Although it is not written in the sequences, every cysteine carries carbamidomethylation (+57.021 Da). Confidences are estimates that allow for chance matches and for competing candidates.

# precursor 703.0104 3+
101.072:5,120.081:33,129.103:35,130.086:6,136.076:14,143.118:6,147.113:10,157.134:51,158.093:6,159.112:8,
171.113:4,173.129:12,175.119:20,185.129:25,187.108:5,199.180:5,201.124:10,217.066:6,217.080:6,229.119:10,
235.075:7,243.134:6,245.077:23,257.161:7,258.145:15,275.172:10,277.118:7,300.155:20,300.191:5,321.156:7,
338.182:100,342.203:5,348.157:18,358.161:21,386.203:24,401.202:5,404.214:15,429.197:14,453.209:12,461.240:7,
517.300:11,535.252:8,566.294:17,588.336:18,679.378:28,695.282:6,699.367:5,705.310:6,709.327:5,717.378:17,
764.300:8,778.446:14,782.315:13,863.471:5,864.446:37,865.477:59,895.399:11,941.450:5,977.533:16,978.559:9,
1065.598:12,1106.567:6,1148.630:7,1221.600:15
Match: SGKFDCSIM(+15.99)SLSVLLDYR
Assignment confidence: near certain, 99%
Competing matches: n/a
Chemical formula: C91H147N23O30S2 | Calculated monoisotopic mass: 2106.0126 Da | Precursor mass error: -1.5 ppm | Intensity explained: 51% | Bonds covered: 13 of 17 | Protein match: Cell division cycle and apoptosis regulator protein 1 (CCAR1, Q8IX12) | Organism: Homo sapiens | Observed mass: 2106.009 Da
Ions assigned:
175.119  y1
338.182  y2
453.209  y3
566.294  y4
679.378  y5
778.446  y6
865.477  y7
978.559  y8
1065.598  y9
535.252  b5
695.282  b6
782.315  b7
895.399  b8
158.093  y1-17
321.156  y2-17
1148.630  y10-64
764.300  b7-18
159.112  SV-28 internal
173.129  SI-28 internal
187.108  SV internal
201.124  SI internal
217.066  M(+15.99)S-18 internal
229.119  LD internal
235.075  M(+15.99)S internal
300.191  LSV internal
342.203  LLD internal
348.157  SIM(+15.99) internal
461.240  IM(+15.99)SL internal
120.081  imm. F
136.076  imm. Y

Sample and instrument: The sample was taken from Homo sapiens. The sample: strain: HUVEC (primary human umbilical vein endothelial cells); material: endothelial cells; treatment: interleukin 1-beta; extract: nuclear protein fraction; method: label-free DDA, Q Exactive. Peptides were generated by digestion with trypsin. Fragmentation = HCD.